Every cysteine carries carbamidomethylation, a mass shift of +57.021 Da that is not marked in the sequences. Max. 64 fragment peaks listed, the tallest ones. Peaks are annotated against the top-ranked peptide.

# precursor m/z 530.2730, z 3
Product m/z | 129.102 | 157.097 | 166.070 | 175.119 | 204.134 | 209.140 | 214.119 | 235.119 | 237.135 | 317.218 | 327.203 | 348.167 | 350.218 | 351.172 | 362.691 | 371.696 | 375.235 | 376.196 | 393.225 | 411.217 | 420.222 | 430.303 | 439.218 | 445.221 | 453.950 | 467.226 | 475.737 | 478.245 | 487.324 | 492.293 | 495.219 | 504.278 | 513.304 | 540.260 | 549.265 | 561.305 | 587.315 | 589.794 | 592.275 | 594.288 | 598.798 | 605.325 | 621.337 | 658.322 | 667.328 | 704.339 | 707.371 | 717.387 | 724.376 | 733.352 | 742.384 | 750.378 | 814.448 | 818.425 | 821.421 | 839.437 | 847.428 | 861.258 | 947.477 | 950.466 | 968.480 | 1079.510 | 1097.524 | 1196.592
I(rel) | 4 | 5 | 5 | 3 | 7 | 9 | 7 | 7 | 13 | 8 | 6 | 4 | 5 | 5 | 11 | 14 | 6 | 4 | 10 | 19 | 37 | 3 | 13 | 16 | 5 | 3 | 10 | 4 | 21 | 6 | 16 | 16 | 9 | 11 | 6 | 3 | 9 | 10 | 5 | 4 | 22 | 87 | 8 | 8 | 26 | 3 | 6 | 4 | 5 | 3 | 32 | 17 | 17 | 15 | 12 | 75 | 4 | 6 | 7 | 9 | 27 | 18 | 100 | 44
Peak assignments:
175.119: y1 +R
375.235: y3 +TV
504.278: y4 +E
605.325: y5 +T
742.384: y6 +H
371.696: y6++
839.437: y7 +P
420.222: y7++
968.480: y8 +E
1097.524: y9 +E
549.265: y9++
1196.592: y10 +V
598.798: y10++
667.328: y11++ +H
445.221: y11+++
478.245: y12+++ +V
157.097: b1 +(carb)-L
393.225: b3 +VH
492.293: b4 +V
621.337: b5 +E
750.378: b6 +E
847.428: b7 +P
658.322: b11++
587.315: y5-H2O
724.376: y6-H2O
362.691: y6-H2O++
821.421: y7-H2O
411.217: y7-H2O++
950.466: y8-H2O
475.737: y8-H2O++
1079.510: y9-H2O
540.260: y9-H2O++
589.794: y10-H2O++
129.102: a1
209.140: VH-CO internal
235.119: PH internal
237.135: VH internal
495.219: HVEE internal
ID: (carb)-LVHVEEPHTETVR - very likely
PTMs: carbamylation on the N-terminus | Chemical formula: C68H109N21O23 | Theoretical neutral mass: 1587.8005 Da | Bonds covered: 12 of 12 | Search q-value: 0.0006 | From protein: Alpha-2-macroglobulin (A2M, P01023) | Protein positions: 720-732 | Organism: Homo sapiens | Measured neutral mass: 1587.797 Da | Residues the ladder does not order: none

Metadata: The sample originates from Homo sapiens. Experimental condition: material: synovial tissue biopsy; clinical group: rheumatoid arthritis, myeloid pathotype; treatment: none (treatment-naive); extract: total proteome. The protein sample was treated with trypsin for digestion. Acquired on Q Exactive.